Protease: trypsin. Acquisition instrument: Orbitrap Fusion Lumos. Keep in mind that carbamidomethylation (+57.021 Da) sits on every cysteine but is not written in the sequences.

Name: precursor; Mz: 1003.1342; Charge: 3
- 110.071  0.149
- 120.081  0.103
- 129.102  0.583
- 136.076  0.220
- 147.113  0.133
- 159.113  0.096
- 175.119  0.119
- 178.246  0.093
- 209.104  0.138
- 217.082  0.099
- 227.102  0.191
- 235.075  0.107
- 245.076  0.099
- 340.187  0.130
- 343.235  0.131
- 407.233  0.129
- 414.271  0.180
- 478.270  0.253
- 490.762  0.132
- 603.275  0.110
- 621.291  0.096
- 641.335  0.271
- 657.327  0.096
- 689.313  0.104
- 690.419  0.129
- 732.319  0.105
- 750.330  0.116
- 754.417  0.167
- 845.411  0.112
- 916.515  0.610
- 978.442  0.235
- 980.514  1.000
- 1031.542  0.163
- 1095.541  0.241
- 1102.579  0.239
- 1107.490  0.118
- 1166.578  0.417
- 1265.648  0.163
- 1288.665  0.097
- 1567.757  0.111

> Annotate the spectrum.
m/z 120.08: immonium F
m/z 129.10: y1-H2O+
m/z 136.08: immonium Y
m/z 147.11: y1+
m/z 217.08: int TD
m/z 227.10: int PE
m/z 235.08: int SM[Oxidation]
m/z 245.08: int DE
m/z 340.19: int PEL
m/z 343.24: y3-CH4SO+
m/z 407.23: y3+
m/z 414.27: y4-CH4SO+
m/z 478.27: y4+
m/z 490.76: y8++
m/z 603.28: b5-H2O+
m/z 621.29: b5+
m/z 641.34: y5+
m/z 690.42: y6-CH4SO+
m/z 732.32: b6-H2O+
m/z 750.33: b6+
m/z 754.42: y6+
m/z 845.41: b7-H2O+
m/z 916.52: y8-CH4SO+
m/z 978.44: b8+
m/z 980.51: y8+
m/z 1031.54: y9-CH4SO+
m/z 1095.54: y9+
m/z 1102.58: y10-CH4SO+
m/z 1107.49: b9+
m/z 1166.58: y10+
m/z 1265.65: y11+
m/z 1567.76: y15+

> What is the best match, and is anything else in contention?
EFKTDEIDESM[Oxidation]VGGTSVADPELYAM[Oxidation]LK (prob. 99%)

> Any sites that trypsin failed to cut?
The enzyme failed to cut after K3, giving a count of 1.

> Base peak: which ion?
The annotation at m/z 980.514 is y8+, which stands for the last 8 residues (PELYAMLK), charge 1+.

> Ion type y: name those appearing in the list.
y1, y3, y4, y5, y6, y8, y9, y10, y11 and y15.